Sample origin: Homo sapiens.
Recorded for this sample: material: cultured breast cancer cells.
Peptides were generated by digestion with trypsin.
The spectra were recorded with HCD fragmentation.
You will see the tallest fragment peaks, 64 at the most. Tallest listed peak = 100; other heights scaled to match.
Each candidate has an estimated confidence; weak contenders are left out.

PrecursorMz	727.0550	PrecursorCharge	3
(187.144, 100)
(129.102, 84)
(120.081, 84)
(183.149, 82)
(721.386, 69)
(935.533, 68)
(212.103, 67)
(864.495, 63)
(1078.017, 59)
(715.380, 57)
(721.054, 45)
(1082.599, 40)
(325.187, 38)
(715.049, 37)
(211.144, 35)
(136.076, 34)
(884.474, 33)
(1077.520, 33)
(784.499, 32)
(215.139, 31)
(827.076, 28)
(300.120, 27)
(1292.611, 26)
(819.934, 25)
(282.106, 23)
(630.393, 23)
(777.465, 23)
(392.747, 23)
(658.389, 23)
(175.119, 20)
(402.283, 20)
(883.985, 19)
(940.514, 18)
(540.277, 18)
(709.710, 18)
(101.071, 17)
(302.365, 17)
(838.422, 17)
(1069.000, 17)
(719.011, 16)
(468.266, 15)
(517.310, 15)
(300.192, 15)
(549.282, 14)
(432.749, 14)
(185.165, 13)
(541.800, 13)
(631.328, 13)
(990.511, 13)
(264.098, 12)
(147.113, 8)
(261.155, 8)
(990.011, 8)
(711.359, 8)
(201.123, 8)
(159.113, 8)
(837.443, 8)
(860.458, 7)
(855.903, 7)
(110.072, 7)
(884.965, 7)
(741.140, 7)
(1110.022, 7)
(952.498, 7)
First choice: [Acetyl]-EQIKSLNNQFASFIDKVR
Match probability: 99%
Other possibilities: none in contention
Monoisotopic mass: 2178.1433 Da
Intensity explained: 40%
Measured neutral mass: 2178.143 Da
Explained peaks: 101.07 imm Q, 120.08 imm F, 175.12 y1, 282.11 b2-H2O, 300.12 b2, 402.28 y3, 432.75 y7++, 468.27 y8++, 517.31 y4, 540.28 b9-H2O++, 541.80 y9++, 549.28 b9++, 630.39 y5, 711.36 y12-NH3++, 721.05 precursor-H2O+++, 721.39 precursor-NH3+++, 777.47 y6, 819.93 y14++, 837.44 b7-H2O, 838.42 b7-NH3, 864.50 y7, 883.99 y15++, 935.53 y8, 940.51 y16++, 1082.60 y9